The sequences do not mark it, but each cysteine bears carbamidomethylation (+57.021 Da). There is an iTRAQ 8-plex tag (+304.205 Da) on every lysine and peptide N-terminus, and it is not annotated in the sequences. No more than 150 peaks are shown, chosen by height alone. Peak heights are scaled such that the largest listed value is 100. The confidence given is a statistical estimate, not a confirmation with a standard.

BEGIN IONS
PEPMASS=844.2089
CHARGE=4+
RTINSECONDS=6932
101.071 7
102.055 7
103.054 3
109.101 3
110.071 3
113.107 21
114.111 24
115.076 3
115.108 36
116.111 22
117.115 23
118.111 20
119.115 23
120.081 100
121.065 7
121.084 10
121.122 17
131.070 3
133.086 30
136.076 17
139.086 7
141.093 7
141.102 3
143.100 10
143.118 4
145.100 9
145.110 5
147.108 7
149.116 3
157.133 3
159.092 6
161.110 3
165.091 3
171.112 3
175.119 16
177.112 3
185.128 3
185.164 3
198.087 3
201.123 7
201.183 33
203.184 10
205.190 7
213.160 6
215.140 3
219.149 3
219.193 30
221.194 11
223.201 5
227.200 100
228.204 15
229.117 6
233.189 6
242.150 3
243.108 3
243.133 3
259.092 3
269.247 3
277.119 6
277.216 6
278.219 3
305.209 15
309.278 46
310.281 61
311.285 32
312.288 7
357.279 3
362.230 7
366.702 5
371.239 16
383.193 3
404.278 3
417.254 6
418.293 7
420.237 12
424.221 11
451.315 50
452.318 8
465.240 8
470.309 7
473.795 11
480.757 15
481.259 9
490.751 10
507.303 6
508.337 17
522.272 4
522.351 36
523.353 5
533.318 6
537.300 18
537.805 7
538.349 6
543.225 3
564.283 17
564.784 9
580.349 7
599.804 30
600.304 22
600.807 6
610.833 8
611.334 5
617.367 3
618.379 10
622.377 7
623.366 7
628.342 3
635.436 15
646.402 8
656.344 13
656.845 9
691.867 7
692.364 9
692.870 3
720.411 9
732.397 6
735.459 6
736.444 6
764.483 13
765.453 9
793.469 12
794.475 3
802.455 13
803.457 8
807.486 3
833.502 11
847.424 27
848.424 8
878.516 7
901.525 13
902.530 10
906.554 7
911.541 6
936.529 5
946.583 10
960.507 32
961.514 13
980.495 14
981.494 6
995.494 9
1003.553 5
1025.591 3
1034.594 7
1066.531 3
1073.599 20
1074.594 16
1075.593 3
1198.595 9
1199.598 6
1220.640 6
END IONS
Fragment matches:
  451.32 y1 +K
  522.35 y2 +A
  635.44 y3 +I
  764.48 y4 +E
  911.54 y5 +F
  1025.59 y6 +N
  465.24 b1 +C
  732.40 b4 +GPI
  847.42 b5 +D
  960.51 b6 +L
  1073.60 b7 +L
  101.07 immonium Q
  102.06 immonium E
  305.21 tag ion
  113.11 tag reporter
  114.11 tag reporter
  115.11 tag reporter
  116.11 tag reporter
  117.12 tag reporter
  118.11 tag reporter
  119.12 tag reporter
  121.12 tag reporter
  452.32 y1 isotope
  523.35 y2 isotope
  848.42 b5 isotope
  961.51 b6 isotope
  1074.59 b7 isotope
  1075.59 b7 2nd isotope
Best match: CGPIDLLFVLDSSESIGLQNFEIAK
Conf.: 0.90
Mods: only the fixed ones
Molecular formula: C138[13C]14H245N35[15N]2O46S
Cleavages seen: 11 of 24
Source protein: Collagen alpha-1(VI) chain (COL6A1, P12109)
Protein positions: 611-635
Taxon: Homo sapiens
Order taken from the database: G2-I4, F8-Q19

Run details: The sample material stems from Homo sapiens. The sample: material: uterosacral ligament connective tissue. Digestion enzyme: trypsin. Instrument: Q Exactive.